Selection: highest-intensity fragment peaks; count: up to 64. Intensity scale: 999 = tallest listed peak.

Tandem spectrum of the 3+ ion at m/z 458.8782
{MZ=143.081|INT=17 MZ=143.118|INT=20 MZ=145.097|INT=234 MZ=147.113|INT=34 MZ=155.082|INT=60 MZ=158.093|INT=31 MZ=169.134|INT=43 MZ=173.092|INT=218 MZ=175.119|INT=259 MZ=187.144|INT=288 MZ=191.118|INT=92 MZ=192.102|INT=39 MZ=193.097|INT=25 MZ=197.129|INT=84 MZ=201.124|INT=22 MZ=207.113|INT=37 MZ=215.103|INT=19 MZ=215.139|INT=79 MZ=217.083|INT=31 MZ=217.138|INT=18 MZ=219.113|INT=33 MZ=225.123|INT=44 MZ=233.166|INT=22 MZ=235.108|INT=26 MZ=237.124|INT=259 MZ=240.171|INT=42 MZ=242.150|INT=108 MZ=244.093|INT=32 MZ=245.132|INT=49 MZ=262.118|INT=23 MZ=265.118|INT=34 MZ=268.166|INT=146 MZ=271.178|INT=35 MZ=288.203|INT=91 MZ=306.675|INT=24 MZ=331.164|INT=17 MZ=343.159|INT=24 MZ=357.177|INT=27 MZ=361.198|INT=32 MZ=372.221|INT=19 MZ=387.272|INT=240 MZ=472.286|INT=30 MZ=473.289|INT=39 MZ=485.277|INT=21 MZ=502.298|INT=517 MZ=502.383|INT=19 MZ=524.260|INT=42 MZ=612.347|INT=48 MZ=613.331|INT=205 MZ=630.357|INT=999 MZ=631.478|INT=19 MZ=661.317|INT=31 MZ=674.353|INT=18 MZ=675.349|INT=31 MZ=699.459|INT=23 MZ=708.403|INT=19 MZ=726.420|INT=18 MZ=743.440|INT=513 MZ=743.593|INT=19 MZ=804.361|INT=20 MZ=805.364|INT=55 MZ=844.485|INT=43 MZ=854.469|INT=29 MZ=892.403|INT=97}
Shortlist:
- TYAFSGSHYWR - highly likely, 90%
Mods: none; Elemental formula: C65H83N17O17; Calculated monoisotopic mass: 1373.6153 Da; Error: -1.8 ppm; Share of listed intensity explained: 15%; Bonds covered: 7 of 10; Protein: Hemopexin (Hpx, P20059); Residues: 272-282; Termini: one end was not made by the enzyme
Annotated peaks:
{MZ=143.081|INT=17 [unknown] MZ=143.118|INT=20 [unknown] MZ=145.097|INT=234 [unknown] MZ=147.113|INT=34 [unknown] MZ=155.082|INT=60 [unknown] MZ=158.093|INT=31 [y1-NH3] MZ=169.134|INT=43 [unknown] MZ=173.092|INT=218 [unknown] MZ=175.119|INT=259 [y1] MZ=187.144|INT=288 [unknown] MZ=191.118|INT=92 [unknown] MZ=192.102|INT=39 [unknown] MZ=193.097|INT=25 [unknown] MZ=197.129|INT=84 [unknown] MZ=201.124|INT=22 [unknown] MZ=207.113|INT=37 [unknown] MZ=215.103|INT=19 [unknown] MZ=215.139|INT=79 [unknown] MZ=217.083|INT=31 [unknown] MZ=217.138|INT=18 [unknown] MZ=219.113|INT=33 [unknown] MZ=225.123|INT=44 [unknown] MZ=233.166|INT=22 [unknown] MZ=235.108|INT=26 [unknown] MZ=237.124|INT=259 [a2] MZ=240.171|INT=42 [unknown] MZ=242.150|INT=108 [unknown] MZ=244.093|INT=32 [unknown] MZ=245.132|INT=49 [unknown] MZ=262.118|INT=23 [unknown] MZ=265.118|INT=34 [b2] MZ=268.166|INT=146 [unknown] MZ=271.178|INT=35 [unknown] MZ=288.203|INT=91 [unknown] MZ=306.675|INT=24 [unknown] MZ=331.164|INT=17 [y4 2+] MZ=343.159|INT=24 [unknown] MZ=357.177|INT=27 [unknown] MZ=361.198|INT=32 [y2] MZ=372.221|INT=19 [unknown] MZ=387.272|INT=240 [unknown] MZ=472.286|INT=30 [unknown] MZ=473.289|INT=39 [unknown] MZ=485.277|INT=21 [unknown] MZ=502.298|INT=517 [unknown] MZ=502.383|INT=19 [unknown] MZ=524.260|INT=42 [y3] MZ=612.347|INT=48 [unknown] MZ=613.331|INT=205 [unknown] MZ=630.357|INT=999 [unknown] MZ=631.478|INT=19 [unknown] MZ=661.317|INT=31 [y4] MZ=674.353|INT=18 [unknown] MZ=675.349|INT=31 [unknown] MZ=699.459|INT=23 [unknown] MZ=708.403|INT=19 [unknown] MZ=726.420|INT=18 [unknown] MZ=743.440|INT=513 [unknown] MZ=743.593|INT=19 [unknown] MZ=804.361|INT=20 [unknown] MZ=805.364|INT=55 [y6] MZ=844.485|INT=43 [unknown] MZ=854.469|INT=29 [unknown] MZ=892.403|INT=97 [y7]}

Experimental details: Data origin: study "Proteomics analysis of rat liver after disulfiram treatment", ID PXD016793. Taxonomy: Rattus norvegicus. Conditions of this sample: strain: Sprague-Dawley; material: liver; treatment: disulfiram; dose: 100 mg/kg body weight; medium: standard diet; time: 12 weeks. The protease used was trypsin. Setup: Q Exactive, HCD.